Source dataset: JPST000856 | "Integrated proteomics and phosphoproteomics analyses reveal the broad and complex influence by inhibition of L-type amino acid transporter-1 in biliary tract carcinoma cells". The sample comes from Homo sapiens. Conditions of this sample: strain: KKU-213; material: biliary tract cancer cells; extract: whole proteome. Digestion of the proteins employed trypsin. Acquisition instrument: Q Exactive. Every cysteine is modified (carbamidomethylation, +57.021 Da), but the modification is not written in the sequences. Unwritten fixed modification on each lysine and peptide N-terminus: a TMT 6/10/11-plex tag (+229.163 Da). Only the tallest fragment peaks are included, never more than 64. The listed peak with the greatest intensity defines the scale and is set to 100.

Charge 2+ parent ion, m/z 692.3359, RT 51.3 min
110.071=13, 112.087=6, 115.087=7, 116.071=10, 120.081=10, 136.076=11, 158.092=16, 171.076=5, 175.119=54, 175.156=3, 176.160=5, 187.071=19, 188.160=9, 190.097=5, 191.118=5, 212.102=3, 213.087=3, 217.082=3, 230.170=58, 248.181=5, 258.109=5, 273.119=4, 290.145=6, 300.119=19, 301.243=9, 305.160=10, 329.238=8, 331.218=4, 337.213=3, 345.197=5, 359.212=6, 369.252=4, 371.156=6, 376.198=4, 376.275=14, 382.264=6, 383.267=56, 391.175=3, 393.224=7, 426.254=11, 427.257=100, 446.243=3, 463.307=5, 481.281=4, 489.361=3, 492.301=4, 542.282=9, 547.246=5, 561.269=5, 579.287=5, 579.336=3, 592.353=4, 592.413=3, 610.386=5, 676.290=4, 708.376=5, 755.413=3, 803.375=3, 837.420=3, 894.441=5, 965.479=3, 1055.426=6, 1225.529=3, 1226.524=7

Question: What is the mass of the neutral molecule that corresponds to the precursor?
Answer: Neutral mass = 2 × (m/z − 1.00728) = 1382.657 Da.

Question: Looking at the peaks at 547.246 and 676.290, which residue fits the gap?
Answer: The step is 129.044; glutamate (E) has residue mass 129.043 and matches it.

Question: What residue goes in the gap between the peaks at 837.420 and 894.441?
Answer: Peak-to-peak difference 57.021; matches glycine (G), residue mass 57.021.

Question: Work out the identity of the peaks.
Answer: 175.119: y1 +R; 290.145: y2 +D; 547.246: y5 +GAE; 676.290: y6 +E; 1055.426: y9 +YSE; 329.238: b1 +V; 492.301: b2 +Y; 579.336: b3 +S; 708.376: b4 +E; 837.420: b5 +E; 894.441: b6 +G; 965.479: b7 +A; 158.092: y1-NH3; 273.119: y2-NH3; 301.243: a1; 258.109: int EGA; 112.087: imm(R-NH3); 136.076: imm(Y); 230.170: tag ion

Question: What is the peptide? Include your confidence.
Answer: VYSEEGAEDR (99%)

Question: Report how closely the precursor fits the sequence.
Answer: The theoretical value, m/z 692.3331, yields a relative error of +4.0 ppm.

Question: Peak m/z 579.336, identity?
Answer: m/z 579.336, ion b3, the first 3 residues (VYS), charge 1+.

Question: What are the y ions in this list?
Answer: y1, y2, y5, y6 and y9.